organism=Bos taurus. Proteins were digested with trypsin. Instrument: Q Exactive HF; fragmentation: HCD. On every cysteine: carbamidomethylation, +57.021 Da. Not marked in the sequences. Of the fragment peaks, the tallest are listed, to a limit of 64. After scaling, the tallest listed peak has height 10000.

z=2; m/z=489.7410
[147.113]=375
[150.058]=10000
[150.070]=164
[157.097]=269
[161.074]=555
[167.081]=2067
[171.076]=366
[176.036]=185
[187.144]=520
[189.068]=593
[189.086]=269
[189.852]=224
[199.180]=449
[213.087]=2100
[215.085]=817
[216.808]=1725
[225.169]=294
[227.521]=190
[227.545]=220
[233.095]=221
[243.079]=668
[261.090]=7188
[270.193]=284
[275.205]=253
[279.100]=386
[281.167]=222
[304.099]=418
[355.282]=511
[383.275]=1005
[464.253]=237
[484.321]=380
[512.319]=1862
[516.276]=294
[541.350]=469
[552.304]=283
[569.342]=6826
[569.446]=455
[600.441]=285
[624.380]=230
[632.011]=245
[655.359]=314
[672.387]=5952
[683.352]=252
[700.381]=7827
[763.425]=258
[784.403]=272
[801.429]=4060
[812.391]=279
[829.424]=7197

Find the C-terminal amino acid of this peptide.
Methionine (M).

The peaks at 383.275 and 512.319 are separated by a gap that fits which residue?
That is a gap of 129.044, so it matches glutamate (E) (residue mass 129.043).

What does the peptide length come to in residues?
The peptide is 8 residues long.

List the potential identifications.
* RLLEGMEM	very strong, 99%

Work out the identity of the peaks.
150.058 is y1, 161.074 is GM-CO internal, 189.068 is GM internal, 261.090 is y2-H2O, 270.193 is b2, 279.100 is y2, 355.282 is a3, 383.275 is b3, 484.321 is a4, 512.319 is b4, 541.350 is a5, 569.342 is b5, 672.387 is a6, 683.352 is b6-NH3, 700.381 is b6, 801.429 is a7, 812.391 is b7-NH3, 829.424 is b7

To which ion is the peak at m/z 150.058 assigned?
The signal at m/z 150.058 corresponds to y1, namely the last residue (M), charge 1+.

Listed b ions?
b2, b3, b4, b5, b6 and b7.